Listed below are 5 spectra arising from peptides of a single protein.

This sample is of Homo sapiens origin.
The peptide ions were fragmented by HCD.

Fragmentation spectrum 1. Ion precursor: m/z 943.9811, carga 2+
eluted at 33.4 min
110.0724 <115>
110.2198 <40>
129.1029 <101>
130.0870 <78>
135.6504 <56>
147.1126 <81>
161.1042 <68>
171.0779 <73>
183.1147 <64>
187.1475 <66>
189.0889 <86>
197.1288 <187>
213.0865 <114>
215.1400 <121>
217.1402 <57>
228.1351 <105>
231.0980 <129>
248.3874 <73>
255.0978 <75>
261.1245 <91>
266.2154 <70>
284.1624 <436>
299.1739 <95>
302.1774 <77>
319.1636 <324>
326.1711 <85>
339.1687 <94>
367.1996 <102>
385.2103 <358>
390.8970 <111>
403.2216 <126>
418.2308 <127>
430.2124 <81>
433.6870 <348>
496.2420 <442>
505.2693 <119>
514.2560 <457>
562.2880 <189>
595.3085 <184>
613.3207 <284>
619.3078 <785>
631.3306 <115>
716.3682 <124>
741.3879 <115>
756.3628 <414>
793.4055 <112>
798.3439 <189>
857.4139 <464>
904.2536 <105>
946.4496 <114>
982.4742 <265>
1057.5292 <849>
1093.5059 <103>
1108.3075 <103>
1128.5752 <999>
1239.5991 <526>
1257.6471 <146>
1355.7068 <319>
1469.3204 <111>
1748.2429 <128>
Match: STLTEVQAISTHGGSVGDK (confident, 98%)
What each peak is: immonium H 110.0724 | y1-H2O 129.1029 | y1-NH3 130.0870 | y1 147.1126 | b2-H2O 171.0779 | internal TL-CO 187.1475 | b2 189.0889 | internal TL-H2O 197.1288 | internal TE-H2O 213.0865 | internal TL 215.1400 | internal VQ 228.1351 | internal TE 231.0980 | b3-H2O 284.1624 | internal VQA 299.1739 | b3 302.1774 | y3 319.1636 | b4-H2O 385.2103 | b4 403.2216 | y4 418.2308 | y5 505.2693 | b5-H2O 514.2560 | y6 562.2880 | b6-H2O 613.3207 | y7 619.3078 | b6 631.3306 | b7-H2O 741.3879 | y8 756.3628 | y16 2+ 793.4055 | y9 857.4139 | y11 1057.5292 | y12 1128.5752 | y13-NH3 1239.5991 | y14 1355.7068

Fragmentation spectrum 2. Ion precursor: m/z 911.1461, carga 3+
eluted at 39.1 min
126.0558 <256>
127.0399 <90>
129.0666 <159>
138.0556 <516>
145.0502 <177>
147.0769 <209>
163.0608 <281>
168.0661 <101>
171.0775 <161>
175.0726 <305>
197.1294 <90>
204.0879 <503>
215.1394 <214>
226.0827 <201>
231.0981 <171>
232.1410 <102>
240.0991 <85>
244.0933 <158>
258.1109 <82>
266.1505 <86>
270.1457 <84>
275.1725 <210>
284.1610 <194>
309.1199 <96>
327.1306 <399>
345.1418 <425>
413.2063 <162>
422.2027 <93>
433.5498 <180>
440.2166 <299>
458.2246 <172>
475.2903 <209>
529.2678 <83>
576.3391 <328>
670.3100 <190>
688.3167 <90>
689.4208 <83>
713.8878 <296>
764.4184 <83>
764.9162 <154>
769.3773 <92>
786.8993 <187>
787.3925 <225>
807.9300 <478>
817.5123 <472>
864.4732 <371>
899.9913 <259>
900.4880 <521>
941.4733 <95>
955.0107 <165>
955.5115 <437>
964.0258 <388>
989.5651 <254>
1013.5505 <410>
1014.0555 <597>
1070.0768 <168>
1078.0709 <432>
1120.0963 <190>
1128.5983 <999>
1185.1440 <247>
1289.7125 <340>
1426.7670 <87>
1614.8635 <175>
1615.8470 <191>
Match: SSSTLTEVQAISTHGGSVGDKITSLGAK (confident, 99%)
What each peak is: internal GA 129.0666 | a2 147.0769 | b2 175.0726 | internal TL-H2O 197.1294 | internal TL 215.1394 | internal TE 231.0981 | b3-H2O 244.0933 | y3 275.1725 | b4-H2O 345.1418 | b5-H2O 458.2246 | y5 475.2903 | y6 576.3391 | b7-H2O 688.3167 | y7 689.4208 | y15 2+ 713.8878 | y16 2+ 764.4184 | b8-H2O 787.3925 | y17 2+ 807.9300 | y8 817.5123 | y18 2+ 864.4732 | y19 2+ 899.9913 | y19 2+ M+1 900.4880 | y20-H2O 2+ 955.0107 | y20-NH3 2+ 955.5115 | y20 2+ 964.0258 | y10 989.5651 | y21 2+ 1013.5505 | y21 2+ M+1 1014.0555 | y22 2+ 1078.0709 | y23-NH3 2+ 1120.0963 | y23 2+ 1128.5983 | y24 2+ 1185.1440 | y14 1289.7125 | y15 1426.7670 | y17 1614.8635

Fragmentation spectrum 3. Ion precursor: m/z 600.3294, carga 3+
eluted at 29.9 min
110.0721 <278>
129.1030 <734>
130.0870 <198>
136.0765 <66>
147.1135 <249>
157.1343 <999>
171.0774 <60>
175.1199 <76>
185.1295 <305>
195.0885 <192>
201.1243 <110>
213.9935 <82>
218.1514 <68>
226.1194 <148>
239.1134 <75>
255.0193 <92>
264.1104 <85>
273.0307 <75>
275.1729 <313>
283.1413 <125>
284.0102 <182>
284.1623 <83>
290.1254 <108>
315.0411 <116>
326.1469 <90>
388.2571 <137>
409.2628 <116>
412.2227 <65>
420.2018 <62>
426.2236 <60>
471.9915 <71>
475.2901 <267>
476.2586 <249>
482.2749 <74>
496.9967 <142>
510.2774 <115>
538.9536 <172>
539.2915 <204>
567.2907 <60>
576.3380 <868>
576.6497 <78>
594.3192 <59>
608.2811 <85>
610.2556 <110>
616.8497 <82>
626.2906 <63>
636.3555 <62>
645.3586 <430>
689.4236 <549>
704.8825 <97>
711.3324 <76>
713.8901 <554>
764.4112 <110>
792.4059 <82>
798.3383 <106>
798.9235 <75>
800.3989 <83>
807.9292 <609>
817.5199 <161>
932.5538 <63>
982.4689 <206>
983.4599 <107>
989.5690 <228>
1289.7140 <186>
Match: AISTHGGSVGDKITSLGAK (confident, 99%)
What each peak is: immonium H 110.0721 | y1-H2O 129.1030 | y1-NH3 130.0870 | y1 147.1135 | a2 157.1343 | b2 185.1295 | internal HG 195.0885 | y2-NH3 201.1243 | y2 218.1514 | internal TH 239.1134 | y3 275.1729 | internal STH 326.1469 | y4 388.2571 | y8 2+ 409.2628 | y5 475.2901 | y17 3+ 538.9536 | y17 3+ M+1 539.2915 | b6 567.2907 | y6 576.3380 | y18 3+ 576.6497 | y13 2+ 616.8497 | y14-H2O 2+ 636.3555 | y14 2+ 645.3586 | y7 689.4236 | y15-H2O 2+ 704.8825 | y15 2+ 713.8901 | y16 2+ 764.4112 | b9-H2O 792.4059 | y17-H2O 2+ 798.9235 | y17 2+ 807.9292 | y8 817.5199 | y9 932.5538 | b11 982.4689 | y10 989.5690 | y14 1289.7140

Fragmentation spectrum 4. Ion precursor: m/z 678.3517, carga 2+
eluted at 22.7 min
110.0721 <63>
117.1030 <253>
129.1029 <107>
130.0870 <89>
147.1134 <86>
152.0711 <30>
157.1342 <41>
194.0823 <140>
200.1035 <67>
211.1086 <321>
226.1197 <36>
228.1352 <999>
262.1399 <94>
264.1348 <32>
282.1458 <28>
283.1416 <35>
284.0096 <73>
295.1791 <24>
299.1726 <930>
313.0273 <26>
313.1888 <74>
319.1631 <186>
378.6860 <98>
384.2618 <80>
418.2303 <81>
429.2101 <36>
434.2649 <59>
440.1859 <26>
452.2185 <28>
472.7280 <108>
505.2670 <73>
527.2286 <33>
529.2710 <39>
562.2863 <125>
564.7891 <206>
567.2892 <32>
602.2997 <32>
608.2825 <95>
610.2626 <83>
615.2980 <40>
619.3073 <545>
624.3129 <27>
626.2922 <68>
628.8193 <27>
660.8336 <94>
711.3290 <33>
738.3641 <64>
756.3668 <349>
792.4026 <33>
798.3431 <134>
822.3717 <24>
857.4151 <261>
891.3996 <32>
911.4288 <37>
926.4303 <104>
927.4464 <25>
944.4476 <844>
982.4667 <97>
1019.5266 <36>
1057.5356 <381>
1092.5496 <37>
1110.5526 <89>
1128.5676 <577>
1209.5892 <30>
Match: VQAISTHGGSVGDK (confident, 99%)
What each peak is: immonium H 110.0721 | y1-H2O 129.1029 | y1-NH3 130.0870 | y1 147.1134 | internal QA 200.1035 | b2-NH3 211.1086 | b2 228.1352 | y2 262.1399 | b3-NH3 282.1458 | b3 299.1726 | internal QAI 313.1888 | y3 319.1631 | y8 2+ 378.6860 | y4 418.2303 | y9 2+ 429.2101 | y10 2+ 472.7280 | y5 505.2670 | y11 2+ 529.2710 | y6 562.2863 | y12 2+ 564.7891 | y7 619.3073 | y13 2+ 628.8193 | y8-H2O 738.3641 | y8 756.3668 | y9 857.4151 | y10-H2O 926.4303 | y10 944.4476 | b11-H2O 1019.5266 | y11 1057.5356 | y12-H2O 1110.5526 | y12 1128.5676 | b13 1209.5892

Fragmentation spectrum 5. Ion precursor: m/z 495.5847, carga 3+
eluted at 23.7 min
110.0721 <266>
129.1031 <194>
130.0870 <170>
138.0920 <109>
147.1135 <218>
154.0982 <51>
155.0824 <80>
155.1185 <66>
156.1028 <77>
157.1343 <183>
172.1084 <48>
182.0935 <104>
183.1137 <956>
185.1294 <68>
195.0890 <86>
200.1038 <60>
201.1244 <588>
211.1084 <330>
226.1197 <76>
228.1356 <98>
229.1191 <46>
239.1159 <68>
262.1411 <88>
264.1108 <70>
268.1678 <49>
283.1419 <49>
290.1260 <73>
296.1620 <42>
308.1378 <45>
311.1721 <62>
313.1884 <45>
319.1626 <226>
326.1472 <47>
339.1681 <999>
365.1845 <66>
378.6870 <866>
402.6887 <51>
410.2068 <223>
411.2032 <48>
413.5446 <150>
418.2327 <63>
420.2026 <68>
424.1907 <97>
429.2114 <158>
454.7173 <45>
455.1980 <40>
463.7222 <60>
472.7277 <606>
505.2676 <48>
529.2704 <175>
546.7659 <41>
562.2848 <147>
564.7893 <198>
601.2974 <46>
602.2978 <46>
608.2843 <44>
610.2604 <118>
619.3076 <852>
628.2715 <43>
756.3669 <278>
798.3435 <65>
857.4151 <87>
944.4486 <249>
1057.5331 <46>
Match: EVQAISTHGGSVGDK (confident, 99%)
What each peak is: immonium H 110.0721 | y1-H2O 129.1031 | y1-NH3 130.0870 | y1 147.1135 | internal AI-CO 157.1343 | internal QA-CO 172.1084 | internal AI 185.1294 | internal HG 195.0890 | internal QA 200.1038 | a2 201.1244 | b2-H2O 211.1084 | internal VQ 228.1356 | b2 229.1191 | internal TH 239.1159 | y2 262.1411 | internal STH-H2O 308.1378 | internal QAI 313.1884 | y3 319.1626 | internal STH 326.1472 | b3-H2O 339.1681 | y8 2+ 378.6870 | b4-H2O 410.2068 | y4 418.2327 | y9-H2O 2+ 420.2026 | y9 2+ 429.2114 | y10-H2O 2+ 463.7222 | y10 2+ 472.7277 | y5 505.2676 | y11 2+ 529.2704 | y6 562.2848 | y12 2+ 564.7893 | y7-H2O 601.2974 | y7 619.3076 | y8 756.3669 | y9 857.4151 | y10 944.4486 | y11 1057.5331

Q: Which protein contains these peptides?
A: Asialoglycoprotein receptor 2 (ASGR2, P07307).

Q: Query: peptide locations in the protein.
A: SSSTLTEVQAISTHGGSVGDKITSLGAK (104-131), STLTEVQAISTHGGSVGDK (106-124), EVQAISTHGGSVGDK (110-124), VQAISTHGGSVGDK (111-124), AISTHGGSVGDKITSLGAK (113-131).

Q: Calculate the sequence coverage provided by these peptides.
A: Of the 311 residues in the protein, the peptides cover 28, or 9%.